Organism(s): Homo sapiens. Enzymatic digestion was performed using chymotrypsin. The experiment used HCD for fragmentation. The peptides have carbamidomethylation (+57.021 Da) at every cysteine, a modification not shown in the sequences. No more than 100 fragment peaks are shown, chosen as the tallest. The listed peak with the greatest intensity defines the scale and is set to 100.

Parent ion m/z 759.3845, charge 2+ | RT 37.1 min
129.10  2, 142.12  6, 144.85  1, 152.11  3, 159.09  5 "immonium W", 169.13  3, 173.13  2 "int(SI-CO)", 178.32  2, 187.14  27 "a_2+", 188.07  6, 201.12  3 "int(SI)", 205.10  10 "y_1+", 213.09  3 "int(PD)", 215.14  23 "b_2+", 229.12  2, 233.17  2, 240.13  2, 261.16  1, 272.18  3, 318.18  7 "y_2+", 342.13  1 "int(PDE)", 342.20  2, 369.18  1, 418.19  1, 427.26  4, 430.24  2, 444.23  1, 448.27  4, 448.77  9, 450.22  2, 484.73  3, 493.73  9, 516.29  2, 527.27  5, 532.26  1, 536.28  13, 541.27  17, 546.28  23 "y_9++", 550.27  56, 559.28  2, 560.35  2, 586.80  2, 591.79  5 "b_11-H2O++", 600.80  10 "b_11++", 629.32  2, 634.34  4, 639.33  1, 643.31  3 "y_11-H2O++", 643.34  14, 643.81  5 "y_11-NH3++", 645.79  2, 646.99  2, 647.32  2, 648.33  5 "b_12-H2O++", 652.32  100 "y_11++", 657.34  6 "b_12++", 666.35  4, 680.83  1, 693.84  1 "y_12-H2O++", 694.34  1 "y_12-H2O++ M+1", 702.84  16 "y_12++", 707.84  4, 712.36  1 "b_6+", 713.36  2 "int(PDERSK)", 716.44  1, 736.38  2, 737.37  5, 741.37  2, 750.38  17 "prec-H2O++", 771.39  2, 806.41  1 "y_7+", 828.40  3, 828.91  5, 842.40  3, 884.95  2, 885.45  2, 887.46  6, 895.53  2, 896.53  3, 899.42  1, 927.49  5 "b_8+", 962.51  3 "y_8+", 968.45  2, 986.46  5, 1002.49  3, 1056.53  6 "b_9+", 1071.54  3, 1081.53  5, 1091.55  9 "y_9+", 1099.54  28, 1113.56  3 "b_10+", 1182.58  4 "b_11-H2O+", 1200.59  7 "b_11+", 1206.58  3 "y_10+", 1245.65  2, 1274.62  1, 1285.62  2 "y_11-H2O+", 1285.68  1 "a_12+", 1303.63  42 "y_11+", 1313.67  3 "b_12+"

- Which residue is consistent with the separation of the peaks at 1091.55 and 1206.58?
  The separation is 115.03, consistent with aspartate (D) at residue mass 115.03.

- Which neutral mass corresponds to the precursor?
  Mass (neutral) 1516.754 Da, computed as (m/z − 1.00728) × 2.

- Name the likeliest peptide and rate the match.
  LTPDERSKEGSIW, very strong, 99%

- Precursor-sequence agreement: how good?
  Referenced to the computed m/z of 759.3834, the error is +1.5 ppm.